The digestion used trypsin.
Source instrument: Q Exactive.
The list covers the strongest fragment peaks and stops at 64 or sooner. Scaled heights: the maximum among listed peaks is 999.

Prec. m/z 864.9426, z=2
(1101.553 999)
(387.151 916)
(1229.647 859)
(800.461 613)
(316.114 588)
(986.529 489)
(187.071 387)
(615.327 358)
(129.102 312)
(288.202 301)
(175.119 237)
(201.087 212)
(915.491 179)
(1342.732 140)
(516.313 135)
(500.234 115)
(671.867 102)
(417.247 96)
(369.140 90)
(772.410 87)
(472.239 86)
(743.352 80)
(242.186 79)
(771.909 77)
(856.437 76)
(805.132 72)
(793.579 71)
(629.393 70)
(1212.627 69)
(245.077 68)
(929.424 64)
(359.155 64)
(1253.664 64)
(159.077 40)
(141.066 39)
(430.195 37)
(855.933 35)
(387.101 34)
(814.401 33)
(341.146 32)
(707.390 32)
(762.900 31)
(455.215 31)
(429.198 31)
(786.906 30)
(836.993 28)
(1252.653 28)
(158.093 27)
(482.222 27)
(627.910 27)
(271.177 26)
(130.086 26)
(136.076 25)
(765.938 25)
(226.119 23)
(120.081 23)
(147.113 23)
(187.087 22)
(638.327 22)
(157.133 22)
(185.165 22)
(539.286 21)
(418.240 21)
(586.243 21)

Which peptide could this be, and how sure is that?
ADEAIKDADGNIVELR (very strong)

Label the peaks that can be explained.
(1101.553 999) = y(10)
(387.151 916) = b(4)
(1229.647 859) = y(11)
(800.461 613) = y(7)
(316.114 588) = b(3)
(986.529 489) = y(9)
(187.071 387) = b(2)
(615.327 358) = y(11)^2
(129.102 312) = ?
(288.202 301) = y(2)
(175.119 237) = y(1)
(201.087 212) = internal EA
(915.491 179) = y(8)
(1342.732 140) = y(12)
(516.313 135) = y(4)
(500.234 115) = b(5)
(671.867 102) = y(12)^2
(417.247 96) = y(3)
(369.140 90) = b(4)-H2O
(772.410 87) = y(14)^2 isotope
(472.239 86) = a(5)
(743.352 80) = b(7)
(242.186 79) = internal IK
(771.909 77) = y(14)^2
(856.437 76) = ?
(805.132 72) = ?
(793.579 71) = ?
(629.393 70) = y(5)
(1212.627 69) = y(11)-NH3
(245.077 68) = internal DE
(929.424 64) = b(9)
(359.155 64) = a(4)
(1253.664 64) = ?
(159.077 40) = a(2)
(141.066 39) = ?
(430.195 37) = internal KDAD
(855.933 35) = p-H2O^2
(387.101 34) = ?
(814.401 33) = b(8)
(341.146 32) = ?
(707.390 32) = y(13)^2
(762.900 31) = y(14)-H2O^2
(455.215 31) = ?
(429.198 31) = internal DEAI
(786.906 30) = ?
(836.993 28) = ?
(1252.653 28) = ?
(158.093 27) = y(1)-NH3
(482.222 27) = b(5)-H2O
(627.910 27) = ?
(271.177 26) = y(2)-NH3
(130.086 26) = ?
(136.076 25) = ?
(765.938 25) = ?
(226.119 23) = ?
(120.081 23) = ?
(147.113 23) = ?
(187.087 22) = ?
(638.327 22) = ?
(157.133 22) = ?
(185.165 22) = ?
(539.286 21) = ?
(418.240 21) = ?
(586.243 21) = ?

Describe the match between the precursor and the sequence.
The theoretical value, m/z 864.9418, yields a relative error of +1.0 ppm.

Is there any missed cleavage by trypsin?
1, located after K6.

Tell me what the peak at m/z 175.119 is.
The ion observed at m/z 175.119 is y(1). It represents the last residue (R), charge 1+.